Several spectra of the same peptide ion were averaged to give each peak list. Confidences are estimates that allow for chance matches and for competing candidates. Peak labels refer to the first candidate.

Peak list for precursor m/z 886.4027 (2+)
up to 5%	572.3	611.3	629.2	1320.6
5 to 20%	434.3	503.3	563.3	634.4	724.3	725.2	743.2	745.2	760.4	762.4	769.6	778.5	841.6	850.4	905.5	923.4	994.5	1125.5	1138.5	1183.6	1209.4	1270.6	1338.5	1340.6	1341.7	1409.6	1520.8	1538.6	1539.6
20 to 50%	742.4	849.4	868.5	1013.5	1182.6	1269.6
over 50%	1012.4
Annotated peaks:
* 434.3 = y4
* 563.3 = y5 +E
* 634.4 = y6 +A
* 762.4 = y7 +Q
* 849.4 = y8 +S
* 1012.4 = y9 +Y
* 1125.5 = y10 +I
* 1182.6 = y11 +G
* 1269.6 = y12 +S
* 1340.6 = y13 +A
* 778.5 = y15(2+) +SQ
* 503.3 = b5
* 760.4 = b8 +SGI
* 923.4 = b9 +Y
* 1138.5 = b11 +SQ
* 1209.4 = b12 +A
* 1338.5 = b13 +E
* 1409.6 = b14 +A
* 1538.6 = b15 +E
* 745.2 = y7-NH3
* 994.5 = y9-H2O
* 769.6 = y15-H2O(2+)
* 572.3 = b6-H2O
* 629.2 = b7-H2O
* 742.4 = b8-H2O
* 905.5 = b9-H2O
* 1320.6 = b13-H2O
* 1520.8 = b15-H2O
* 850.4 = y8 M+1
* 1013.5 = y9 M+1
* 1183.6 = y11 M+1
* 1270.6 = y12 M+1
* 1341.7 = y13 M+1
* 1539.6 = b15 M+1
Rank 1: SESQASGIYSQAEAESK, 99%
Modifications: none; Bond coverage: 13 of 16; Source protein: V-type proton ATPase subunit G (vma10, O74174)

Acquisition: Sample origin: Schizosaccharomyces pombe. The data were collected using CID fragmentation. Fragments were measured at unit resolution, so match them within 0.5 m/z.